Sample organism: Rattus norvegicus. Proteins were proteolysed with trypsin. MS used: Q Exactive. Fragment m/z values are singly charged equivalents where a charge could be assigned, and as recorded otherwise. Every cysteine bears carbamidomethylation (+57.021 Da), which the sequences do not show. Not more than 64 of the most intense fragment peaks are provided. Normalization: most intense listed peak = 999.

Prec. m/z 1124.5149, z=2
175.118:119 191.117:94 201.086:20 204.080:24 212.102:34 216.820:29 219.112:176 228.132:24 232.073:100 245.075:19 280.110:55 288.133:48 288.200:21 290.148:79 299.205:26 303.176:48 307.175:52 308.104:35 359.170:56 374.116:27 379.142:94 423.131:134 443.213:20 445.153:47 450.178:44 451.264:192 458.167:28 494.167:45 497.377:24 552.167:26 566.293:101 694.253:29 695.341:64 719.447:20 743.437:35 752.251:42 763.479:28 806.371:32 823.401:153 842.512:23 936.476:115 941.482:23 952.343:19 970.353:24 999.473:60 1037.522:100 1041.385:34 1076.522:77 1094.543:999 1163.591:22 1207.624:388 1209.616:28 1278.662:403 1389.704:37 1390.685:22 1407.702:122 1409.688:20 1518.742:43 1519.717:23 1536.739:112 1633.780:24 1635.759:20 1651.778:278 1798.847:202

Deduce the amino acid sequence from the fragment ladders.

Precursor neutral mass is 2247.015 Da (m/z 1124.5149, charge state 2+).

y series from the C-terminal end, starting value H2O + H+ (19.018):
y1 175.118: +156.100 = R
y2 288.200: +113.082 = L/I
y3 451.264: +163.064 = Y
y4 566.293: +115.029 = D
y5 695.341: +129.048 = E
y6 823.401: +128.060 = Q
y7 936.476: +113.075 = L/I
y8 1037.522: +101.046 = T
y9 1094.543: +57.021 = G
y10 1207.624: +113.081 = L/I
y11 1278.662: +71.038 = A
y12 1407.702: +129.040 = E
y13 1536.739: +129.037 = E
y14 1651.778: +115.039 = D
y15 1798.847: +147.069 = F
Step from the final y ion to the whole peptide (MH+): 449.18 = a gap (residues unknown)

b ladder from the N-terminus, baseline proton = 1.007:
b2 219.112: +218.105 = a gap that may be A + F (this step gives no order)
b3 290.148: +71.036 = A
b4 450.178: +160.030 = C(+57.02)
b 970.353: +520.175 = a gap (residues unknown)
b 1041.385: +71.032 = A

Sequence with mass gaps: [218.105 Da]ACFDEEALGTLQEDYLR. Each L may be isoleucine.

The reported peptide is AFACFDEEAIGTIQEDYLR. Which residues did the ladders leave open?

218.105 Da is AF, whose residues add up to 218.106.
Total: 2247.015 Da calculated, 2247.015 Da from the precursor.

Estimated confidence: firm, 99%
Identified fragments: 175.118 = y1, 191.117 = a2, 201.086 = internal-EA, 204.080 = internal-AC-CO, 219.112 = b2, 232.073 = internal-AC, 245.075 = internal-DE, 280.110 = internal-CF-CO, 288.200 = y2, 290.148 = b3, 308.104 = internal-CF, 374.116 = internal-DEE, 379.142 = internal-FAC, 423.131 = internal-CFD, 443.213 = internal-EEAI, 445.153 = internal-DEEA, 450.178 = b4, 451.264 = y3, 494.167 = internal-ACFD, 566.293 = y4, 694.253 = b6-H2O, 695.341 = y5, 806.371 = y6-NH3, 823.401 = y6, 936.476 = y7, 952.343 = b8-H2O, 970.353 = b8, 1037.522 = y8, 1041.385 = b9, 1076.522 = y9-H2O, 1094.543 = y9, 1207.624 = y10, 1278.662 = y11, 1389.704 = y12-H2O, 1390.685 = y12-NH3, 1407.702 = y12, 1518.742 = y13-H2O, 1519.717 = y13-NH3, 1536.739 = y13, 1633.780 = y14-H2O, 1651.778 = y14, 1798.847 = y15